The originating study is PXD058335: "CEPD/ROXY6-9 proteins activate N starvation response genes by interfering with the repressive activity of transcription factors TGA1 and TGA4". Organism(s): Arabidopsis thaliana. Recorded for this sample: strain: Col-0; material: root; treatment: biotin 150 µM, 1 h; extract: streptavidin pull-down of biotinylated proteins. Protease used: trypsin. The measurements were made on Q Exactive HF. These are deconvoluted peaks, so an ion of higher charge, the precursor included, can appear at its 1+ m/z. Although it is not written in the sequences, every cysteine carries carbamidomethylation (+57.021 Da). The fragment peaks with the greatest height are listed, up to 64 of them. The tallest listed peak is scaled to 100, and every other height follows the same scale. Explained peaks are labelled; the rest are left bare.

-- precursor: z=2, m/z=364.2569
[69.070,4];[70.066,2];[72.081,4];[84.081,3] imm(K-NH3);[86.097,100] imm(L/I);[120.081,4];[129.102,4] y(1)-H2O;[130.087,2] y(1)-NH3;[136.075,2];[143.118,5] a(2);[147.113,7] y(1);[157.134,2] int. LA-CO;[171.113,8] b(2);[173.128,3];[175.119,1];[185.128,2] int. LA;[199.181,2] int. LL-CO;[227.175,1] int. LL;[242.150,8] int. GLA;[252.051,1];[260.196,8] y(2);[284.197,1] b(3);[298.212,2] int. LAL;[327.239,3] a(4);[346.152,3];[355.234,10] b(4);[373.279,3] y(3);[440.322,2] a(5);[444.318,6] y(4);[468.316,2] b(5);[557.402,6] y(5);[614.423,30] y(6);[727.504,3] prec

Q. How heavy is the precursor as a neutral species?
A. The neutral mass is 726.499 Da, from (m/z − 1.00728) × 2.

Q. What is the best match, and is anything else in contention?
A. {"LGLALLK": "85%", "IGLAIIK": "10%"}

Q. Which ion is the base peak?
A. The ion imm(L/I) accounts for m/z 86.097: the immonium ion of leucine or isoleucine.

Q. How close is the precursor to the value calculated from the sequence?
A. Theoretical m/z = 364.2575, thus error = -1.5 ppm.

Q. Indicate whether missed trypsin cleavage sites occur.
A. Missed sites: 0.